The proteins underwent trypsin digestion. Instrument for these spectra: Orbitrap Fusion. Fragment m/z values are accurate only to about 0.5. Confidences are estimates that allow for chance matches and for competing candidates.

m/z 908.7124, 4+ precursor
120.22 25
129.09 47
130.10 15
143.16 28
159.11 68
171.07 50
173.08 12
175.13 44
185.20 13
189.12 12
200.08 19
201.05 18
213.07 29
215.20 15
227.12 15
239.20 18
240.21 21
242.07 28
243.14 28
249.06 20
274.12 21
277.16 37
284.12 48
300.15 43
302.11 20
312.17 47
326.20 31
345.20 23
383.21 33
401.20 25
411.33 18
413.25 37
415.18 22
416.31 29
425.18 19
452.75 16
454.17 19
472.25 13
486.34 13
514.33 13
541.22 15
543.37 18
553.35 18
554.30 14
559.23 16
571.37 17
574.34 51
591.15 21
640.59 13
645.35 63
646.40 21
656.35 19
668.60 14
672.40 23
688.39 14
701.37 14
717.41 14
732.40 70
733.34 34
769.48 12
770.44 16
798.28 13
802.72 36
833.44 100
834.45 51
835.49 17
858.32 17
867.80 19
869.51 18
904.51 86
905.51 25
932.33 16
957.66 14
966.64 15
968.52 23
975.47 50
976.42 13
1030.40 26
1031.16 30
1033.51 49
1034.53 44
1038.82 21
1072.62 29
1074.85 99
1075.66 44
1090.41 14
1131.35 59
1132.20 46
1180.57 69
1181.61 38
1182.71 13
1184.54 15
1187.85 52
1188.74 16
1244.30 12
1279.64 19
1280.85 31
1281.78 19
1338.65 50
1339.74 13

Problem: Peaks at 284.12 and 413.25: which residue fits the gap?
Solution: Taking the difference yields 129.13, in agreement with glutamate (E), residue mass 129.04.

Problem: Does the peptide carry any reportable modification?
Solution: No.

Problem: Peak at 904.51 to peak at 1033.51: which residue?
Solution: Gap 129.00: glutamate (E), residue mass 129.04.

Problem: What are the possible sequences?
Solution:
1) LGLETSAEGVDWLLAQSEKPDLVFEATSAYVHR	0.99

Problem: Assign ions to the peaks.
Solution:
y1	175.13
y2	312.17
y3	411.33
y4	574.34
y5	645.35
y6	732.40
y7	833.44
y8	904.51
y8^2	452.75
y9	1033.51
y10	1180.57
y11	1279.64
y17^2	975.47
y19^2	1074.85
y20^2	1131.35
y21^2	1187.85
y22^2	1280.85
y23^2	1338.65
b2	171.07
b3	284.12
b4	413.25
b5	514.33
b7	672.40
b11	1072.62
a2	143.16
a5	486.34
immonium F	120.22
immonium W	159.11
y5 13C	646.40
y6 13C	733.34
y7 13C	834.45
y8 13C	905.51
y10 13C	1181.61